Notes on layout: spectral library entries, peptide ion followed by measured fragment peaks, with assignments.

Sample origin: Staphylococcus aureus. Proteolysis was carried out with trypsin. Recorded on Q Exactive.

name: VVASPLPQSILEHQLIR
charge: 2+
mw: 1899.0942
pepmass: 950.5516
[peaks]
> 120.080|62
> 136.075|85
> 142.336|31
> 161.592|34
> 171.149|54 a2
> 175.118|65 y1
> 183.120|34
> 183.149|86
> 199.144|149 b2
> 199.179|43 internal IL-CO
> 226.118|87 internal PQ
> 227.175|49 internal IL
> 238.118|63
> 263.027|39
> 270.180|88 b3
> 297.745|46
> 312.191|53
> 339.685|48
> 357.212|57 b4
> 369.739|63
> 392.699|51
> 409.219|58
> 436.254|51 b5-H2O
> 472.558|49
> 474.974|45
> 500.255|42
> 523.291|63
> 532.108|52
> 567.349|67 b6
> 666.402|135 y5
> 709.145|54
> 724.419|71
> 762.885|62
> 769.346|131
> 795.441|69 y6
> 841.364|55
> 842.978|55 y15-NH3++
> 882.429|113
> 897.908|74
> 906.914|158
> 908.528|71 y7
> 919.922|77
> 928.427|125
> 939.451|329
> 1033.633|60
> 1037.745|55
> 1052.534|179
> 1083.540|65
> 1108.645|162 y9
> 1123.570|141
> 1238.597|158
> 1274.719|153
> 1333.754|999 y11
> 1543.896|351 y13
> 1630.919|107 y14
> 1856.857|272
Posterior probability: 0.99

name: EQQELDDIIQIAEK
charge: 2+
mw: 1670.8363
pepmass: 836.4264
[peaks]
> 120.081|85
> 129.066|183
> 129.102|177 y1-H2O
> 130.086|90 y1-NH3
> 136.076|134
> 147.113|162 y1
> 192.834|79
> 199.180|106 internal II-CO
> 200.713|74
> 201.088|78 internal AE
> 202.040|80
> 212.103|129
> 227.176|110 internal II
> 236.133|75
> 236.847|87
> 240.098|644 b2-H2O
> 242.150|130 internal IQ
> 258.108|469 b2
> 258.145|165 y2-H2O
> 276.155|126 y2
> 311.180|92
> 314.457|97
> 326.244|108
> 329.711|85
> 344.144|114 internal LDD
> 347.193|685 y3
> 351.129|135
> 354.165|104
> 355.235|114 internal IIQ
> 356.867|93
> 359.048|98
> 368.156|777 b3-H2O
> 371.194|127 internal QEL
> 386.166|117 b3
> 389.143|87
> 418.244|90
> 457.229|227 internal LDDI
> 460.277|427 y4
> 470.011|111
> 480.173|174
> 497.199|644 b4-H2O
> 535.520|126
> 571.312|135 y5-NH3
> 584.219|122
> 588.334|349 y5
> 610.284|298 b5-H2O
> 634.047|111
> 687.357|215
> 699.368|182
> 701.419|569 y6
> 814.507|209 y7
> 828.417|124
> 840.341|179 b7-H2O
> 929.529|464 y8
> 930.915|115
> 949.490|228
> 971.434|198 b8
> 1044.557|999 y9
> 1157.638|721 y10
> 1163.564|133
> 1274.724|149
> 1286.691|488 y11
> 1397.715|329 y12-NH3
> 1414.744|196 y12
Posterior probability: 0.99